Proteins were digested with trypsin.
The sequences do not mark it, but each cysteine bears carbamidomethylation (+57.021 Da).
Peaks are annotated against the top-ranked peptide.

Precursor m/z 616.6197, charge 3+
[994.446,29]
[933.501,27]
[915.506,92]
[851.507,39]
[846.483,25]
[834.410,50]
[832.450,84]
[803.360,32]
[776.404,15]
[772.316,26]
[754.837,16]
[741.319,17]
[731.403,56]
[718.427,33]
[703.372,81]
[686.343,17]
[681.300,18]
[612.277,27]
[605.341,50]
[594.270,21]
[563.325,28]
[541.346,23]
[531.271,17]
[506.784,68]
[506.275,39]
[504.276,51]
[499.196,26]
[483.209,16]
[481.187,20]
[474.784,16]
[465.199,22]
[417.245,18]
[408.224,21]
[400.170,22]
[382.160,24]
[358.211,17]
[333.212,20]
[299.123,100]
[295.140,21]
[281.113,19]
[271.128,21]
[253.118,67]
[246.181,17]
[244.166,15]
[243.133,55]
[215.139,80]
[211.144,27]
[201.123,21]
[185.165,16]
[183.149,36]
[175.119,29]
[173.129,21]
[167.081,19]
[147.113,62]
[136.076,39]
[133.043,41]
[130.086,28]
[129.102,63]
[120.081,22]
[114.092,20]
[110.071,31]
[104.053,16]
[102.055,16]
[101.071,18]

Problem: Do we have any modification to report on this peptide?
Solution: Nope.

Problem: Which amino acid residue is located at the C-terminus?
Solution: Lysine (K).

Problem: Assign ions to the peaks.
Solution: 101.071 imm. Q | 102.055 imm. E | 104.053 imm. M | 129.102 y1-H2O | 130.086 y1-NH3 | 133.043 imm. C(cam) | 147.113 y1 | 215.139 a2 | 243.133 b2 | 246.181 y2 | 333.212 y3 | 499.196 int(PPGCS) | 612.277 int(PPGCSL) | 686.343 y7-NH3 | 703.372 y7 | 741.319 b7 | 754.837 y14 2+ | 803.360 y15 2+ | 834.410 y8 | 994.446 y9

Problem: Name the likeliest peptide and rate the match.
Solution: IEPPGCSLCMGNQASVK
Certainty: 99%
Other possibilities: n/a

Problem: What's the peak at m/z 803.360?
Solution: What appears at m/z 803.360 is y15 2+, namely the last 15 residues (PPGCSLCMGNQASVK), charge 2+.

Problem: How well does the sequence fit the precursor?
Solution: Calculated m/z: 616.6198; error: -0.2 ppm.

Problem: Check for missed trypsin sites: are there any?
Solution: Count: 0.

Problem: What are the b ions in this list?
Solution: b2 and b7.